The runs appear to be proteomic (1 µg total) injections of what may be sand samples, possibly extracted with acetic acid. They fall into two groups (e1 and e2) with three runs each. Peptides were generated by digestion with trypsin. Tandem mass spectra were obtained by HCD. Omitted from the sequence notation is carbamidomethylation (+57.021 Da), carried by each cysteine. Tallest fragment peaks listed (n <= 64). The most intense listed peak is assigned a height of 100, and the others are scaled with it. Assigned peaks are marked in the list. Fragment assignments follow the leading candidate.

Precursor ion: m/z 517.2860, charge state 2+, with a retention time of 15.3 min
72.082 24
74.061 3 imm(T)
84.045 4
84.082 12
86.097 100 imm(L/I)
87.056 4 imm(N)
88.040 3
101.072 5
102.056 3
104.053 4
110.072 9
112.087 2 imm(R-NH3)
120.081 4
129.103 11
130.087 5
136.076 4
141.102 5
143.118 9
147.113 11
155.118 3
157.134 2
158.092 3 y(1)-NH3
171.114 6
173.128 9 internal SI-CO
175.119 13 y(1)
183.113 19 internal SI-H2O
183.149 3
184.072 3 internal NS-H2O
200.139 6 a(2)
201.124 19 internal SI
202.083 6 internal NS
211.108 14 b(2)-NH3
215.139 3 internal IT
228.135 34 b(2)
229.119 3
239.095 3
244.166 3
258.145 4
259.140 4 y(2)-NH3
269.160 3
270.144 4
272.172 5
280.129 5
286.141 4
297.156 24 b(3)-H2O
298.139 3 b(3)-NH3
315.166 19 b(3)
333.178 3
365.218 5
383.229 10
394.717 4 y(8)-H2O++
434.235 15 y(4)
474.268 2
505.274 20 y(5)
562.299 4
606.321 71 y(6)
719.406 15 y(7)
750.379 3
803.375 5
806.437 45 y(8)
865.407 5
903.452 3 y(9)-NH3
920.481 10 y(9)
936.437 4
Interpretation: LNSITAGTTR (firm)
Modifications: none
Precursor neutral mass: 1032.557 Da
Residues whose order the peaks leave open: G7-T9